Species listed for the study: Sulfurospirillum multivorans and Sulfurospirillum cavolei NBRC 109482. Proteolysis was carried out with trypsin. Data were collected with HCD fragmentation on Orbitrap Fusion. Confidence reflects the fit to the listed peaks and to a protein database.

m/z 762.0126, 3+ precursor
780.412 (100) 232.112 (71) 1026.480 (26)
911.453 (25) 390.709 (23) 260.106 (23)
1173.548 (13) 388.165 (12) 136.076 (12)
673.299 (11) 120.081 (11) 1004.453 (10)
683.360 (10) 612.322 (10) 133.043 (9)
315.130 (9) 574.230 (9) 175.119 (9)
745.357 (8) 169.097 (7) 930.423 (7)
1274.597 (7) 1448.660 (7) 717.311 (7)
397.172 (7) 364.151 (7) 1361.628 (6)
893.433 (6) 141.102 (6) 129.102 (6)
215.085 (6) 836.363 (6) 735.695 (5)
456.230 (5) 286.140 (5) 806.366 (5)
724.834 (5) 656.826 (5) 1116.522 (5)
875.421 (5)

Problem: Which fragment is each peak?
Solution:
m/z 120.081: F immonium
m/z 133.043: a1
m/z 136.076: Y immonium
m/z 141.102: internal-PA-CO
m/z 169.097: internal-PA
m/z 175.119: y1
m/z 232.112: a2
m/z 260.106: b2
m/z 286.140: internal-GEV
m/z 315.130: internal-QGE
m/z 364.151: internal-TFD
m/z 388.165: b3
m/z 390.709: y7++
m/z 456.230: y8++
m/z 574.230: b5
m/z 612.322: y5
m/z 673.299: b6
m/z 683.360: y6
m/z 724.834: y13++
m/z 780.412: y7
m/z 806.366: y14++
m/z 836.363: b7
m/z 911.453: y8
m/z 1004.453: y18-NH3++
m/z 1026.480: y9
m/z 1173.548: y10
m/z 1274.597: y11
m/z 1361.628: y12
m/z 1448.660: y13

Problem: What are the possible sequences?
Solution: C(+57.02)VQGEVYSSTFDMPASNHVR
Estimated confidence: very strong

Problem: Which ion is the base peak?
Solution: m/z: 780.412 | Ion: y7 | Description: the last 7 residues (PASNHVR), charge 1+